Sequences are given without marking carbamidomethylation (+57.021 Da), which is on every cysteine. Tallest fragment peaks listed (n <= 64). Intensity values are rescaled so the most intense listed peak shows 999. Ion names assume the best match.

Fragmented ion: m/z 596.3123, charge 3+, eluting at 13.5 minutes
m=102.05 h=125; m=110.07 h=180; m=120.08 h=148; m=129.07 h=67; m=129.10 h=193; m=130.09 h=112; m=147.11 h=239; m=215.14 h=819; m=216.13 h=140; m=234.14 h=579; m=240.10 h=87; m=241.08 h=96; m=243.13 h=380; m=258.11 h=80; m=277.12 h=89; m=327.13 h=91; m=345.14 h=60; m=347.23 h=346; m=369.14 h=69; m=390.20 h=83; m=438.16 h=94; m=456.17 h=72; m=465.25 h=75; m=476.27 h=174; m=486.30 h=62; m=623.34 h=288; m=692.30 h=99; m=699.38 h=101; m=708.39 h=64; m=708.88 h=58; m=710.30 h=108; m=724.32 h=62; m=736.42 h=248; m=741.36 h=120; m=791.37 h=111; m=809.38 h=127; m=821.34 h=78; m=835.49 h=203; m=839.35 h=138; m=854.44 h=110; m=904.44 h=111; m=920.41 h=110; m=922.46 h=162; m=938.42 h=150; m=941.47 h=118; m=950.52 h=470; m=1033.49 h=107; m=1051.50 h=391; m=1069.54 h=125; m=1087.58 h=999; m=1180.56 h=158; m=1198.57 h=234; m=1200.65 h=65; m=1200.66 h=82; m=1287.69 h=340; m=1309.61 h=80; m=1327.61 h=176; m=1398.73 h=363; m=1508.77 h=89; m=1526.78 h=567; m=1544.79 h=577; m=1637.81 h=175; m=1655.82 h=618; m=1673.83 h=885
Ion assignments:
- 147.11: y1 +K
- 234.14: y2 +S
- 347.23: y3 +L
- 476.27: y4 +E
- 623.34: y5 +F
- 736.42: y6 +L
- 835.49: y7 +V
- 950.52: y8 +D
- 1087.58: y9 +H
- 1200.66: y10 +L
- 1287.69: y11 +S
- 708.39: y12^2 +Q
- 1544.79: y13 +E
- 1673.83: y14 +E
- 243.13: b2 +IE
- 1051.50: b9
- 129.10: y1-H2O
- 130.09: y1-NH3
- 216.13: y2-H2O
- 1398.73: y12-NH3
- 699.38: y12-H2O^2
- 1526.78: y13-H2O
- 1655.82: y14-H2O
- 1033.49: b9-H2O
- 215.14: a2
- 240.10: int(EQ-H2O)
- 258.11: int(EQ)
- 277.12: int(FE)
- 327.13: int(EQS-H2O)
- 345.14: int(EQS)
- 390.20: int(LFE)
- 465.25: int(LHDV)
- 102.05: imm. E
- 110.07: imm. H
- 120.08: imm. F
Likeliest peptide: IEEQSLHDVLFELSK - possible, 60% / LEEQSLHDVLFELSK - possible, 40%

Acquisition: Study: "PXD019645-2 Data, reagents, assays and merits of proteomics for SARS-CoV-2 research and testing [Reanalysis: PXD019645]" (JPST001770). The peptides come from proteins digested with trypsin. Which instrument? Orbitrap Fusion Lumos.